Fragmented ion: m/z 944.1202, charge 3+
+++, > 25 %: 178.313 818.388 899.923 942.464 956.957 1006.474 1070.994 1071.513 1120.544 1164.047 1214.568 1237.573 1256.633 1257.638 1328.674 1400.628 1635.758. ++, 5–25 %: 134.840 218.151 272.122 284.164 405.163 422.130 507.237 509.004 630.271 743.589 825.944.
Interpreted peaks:
218.151  y2
272.122  b3-18
507.237  y5
818.388  y15^2+
899.923  y16^2+
942.464  y9
956.957  y17^2+
1006.474  y18^2+
1070.994  y19^2+
1120.544  y20^2+
1164.047  y21^2+
1214.568  y22^2+
1635.758  y15
Proposed sequence: TTSLTSVEVNYPTNFYAAHNISSDAK [90%]
Modified residues: none
Calculated mass: 2829.3457 Da
Precursor mass error: -2.5 ppm
Matched intensity: 54%
Backbone bonds with an ion: 11 of 25
Order not fixed by the main ion series: T1-L4, P12-A17, A18-I21, S22-D24, A25-K26

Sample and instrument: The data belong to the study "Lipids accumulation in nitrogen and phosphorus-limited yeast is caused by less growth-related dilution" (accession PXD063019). Species listed for the study: Yarrowia lipolytica and Rhodotorula toruloides. Sample conditions: strain: IFO0880; material: cells; method: label-free data-dependent acquisition, Orbitrap Fusion Lumos. The protein sample was treated with trypsin for digestion. Which fragmentation method? HCD.